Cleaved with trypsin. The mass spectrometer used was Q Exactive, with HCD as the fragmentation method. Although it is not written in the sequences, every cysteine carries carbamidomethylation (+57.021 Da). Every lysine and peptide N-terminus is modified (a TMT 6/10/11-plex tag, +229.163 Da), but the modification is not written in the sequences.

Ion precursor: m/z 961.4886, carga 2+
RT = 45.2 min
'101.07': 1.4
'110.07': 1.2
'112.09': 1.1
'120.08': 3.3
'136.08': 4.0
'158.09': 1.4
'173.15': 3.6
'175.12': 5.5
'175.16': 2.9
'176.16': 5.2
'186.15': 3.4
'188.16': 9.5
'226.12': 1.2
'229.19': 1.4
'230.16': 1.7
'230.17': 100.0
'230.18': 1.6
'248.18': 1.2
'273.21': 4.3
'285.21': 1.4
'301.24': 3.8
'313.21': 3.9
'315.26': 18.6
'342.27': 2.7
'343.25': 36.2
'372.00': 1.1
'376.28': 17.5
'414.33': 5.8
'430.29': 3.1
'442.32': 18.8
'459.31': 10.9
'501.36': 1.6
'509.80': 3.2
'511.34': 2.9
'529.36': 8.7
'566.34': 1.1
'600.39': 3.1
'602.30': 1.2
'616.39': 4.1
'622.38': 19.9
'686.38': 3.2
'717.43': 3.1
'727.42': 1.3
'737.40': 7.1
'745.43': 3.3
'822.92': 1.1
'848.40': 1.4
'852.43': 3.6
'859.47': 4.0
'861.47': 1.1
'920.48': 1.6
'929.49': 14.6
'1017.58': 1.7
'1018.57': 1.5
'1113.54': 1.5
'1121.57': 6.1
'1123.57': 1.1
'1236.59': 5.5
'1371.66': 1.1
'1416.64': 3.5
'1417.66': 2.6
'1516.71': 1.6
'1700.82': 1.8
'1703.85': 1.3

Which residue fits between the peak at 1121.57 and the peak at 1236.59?
The peaks are 115.02 apart, matching aspartate (D) with residue mass 115.03.

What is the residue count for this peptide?
Residues: 12.

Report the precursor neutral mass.
Subtract 1.00728 from the m/z and multiply the result by 2: 1920.963 Da.

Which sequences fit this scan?
1. LVSSENFDDYM[+15.9949]K (confidence 99%)

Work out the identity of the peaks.
230.17 -> tag ion, 343.25 -> b1+, 622.38 -> y3-CH4SO+, 442.32 -> b2+, 315.26 -> a1+, 376.28 -> y1+, 929.49 -> prec-CH4SO++, 459.31 -> y2-CH4SO+, 529.36 -> b3+, 737.40 -> y4-CH4SO+, 1121.57 -> b8+, 414.33 -> a2+, 1236.59 -> b9+, 616.39 -> b4+, 859.47 -> b6+, 136.08 -> imm(Y), 852.43 -> y5-CH4SO+, 120.08 -> imm(F), 745.43 -> b5+, 686.38 -> y3+, 717.43 -> a5+, 511.34 -> b3-H2O+, 501.36 -> a3+, 1113.54 -> y7-CH4SO+, 727.42 -> b5-H2O+

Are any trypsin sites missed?
None.

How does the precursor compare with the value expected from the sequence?
Error in ppm: +4.2 (calculated m/z 961.4845).